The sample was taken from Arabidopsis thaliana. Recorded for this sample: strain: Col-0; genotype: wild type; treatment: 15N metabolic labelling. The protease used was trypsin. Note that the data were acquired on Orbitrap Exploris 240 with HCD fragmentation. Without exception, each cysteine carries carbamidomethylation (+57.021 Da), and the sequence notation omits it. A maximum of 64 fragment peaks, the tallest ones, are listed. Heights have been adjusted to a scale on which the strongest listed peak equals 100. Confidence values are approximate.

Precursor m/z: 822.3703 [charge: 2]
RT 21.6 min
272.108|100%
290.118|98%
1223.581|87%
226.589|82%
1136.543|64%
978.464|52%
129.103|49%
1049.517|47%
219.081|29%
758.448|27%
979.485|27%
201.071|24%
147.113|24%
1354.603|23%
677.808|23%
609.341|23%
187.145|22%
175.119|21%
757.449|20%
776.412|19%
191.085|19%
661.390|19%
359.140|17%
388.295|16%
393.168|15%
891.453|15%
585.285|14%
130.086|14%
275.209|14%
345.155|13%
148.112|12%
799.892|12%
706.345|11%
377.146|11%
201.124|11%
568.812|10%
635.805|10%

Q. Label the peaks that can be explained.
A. {"129.103": "y1-H2O+", "130.086": "y1-NH3+", "147.113": "y1+", "191.085": "a2+", "201.071": "b2-H2O+", "219.081": "b2+", "272.108": "b3-H2O+", "275.209": "y2+", "290.118": "b3+", "388.295": "y3+", "661.390": "y6+", "677.808": "y13++", "776.412": "y7+", "891.453": "y8+", "978.464": "y9+", "1049.517": "y10+", "1136.543": "y11+", "1223.581": "y12+", "1354.603": "y13+"}

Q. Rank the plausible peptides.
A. MSAMSSASDN[Deamidated]ASDLKK, confident

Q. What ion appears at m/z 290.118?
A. The peak at m/z 290.118 is the ion b3+, which here means the first 3 residues (MSA), charge 1+.

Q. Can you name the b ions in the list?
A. b2 and b3.

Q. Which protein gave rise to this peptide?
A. ATP synthase gamma chain 1, chloroplastic (ATPC1, Q01908), residues 329 to 344; number of other genes with the same peptide: 2.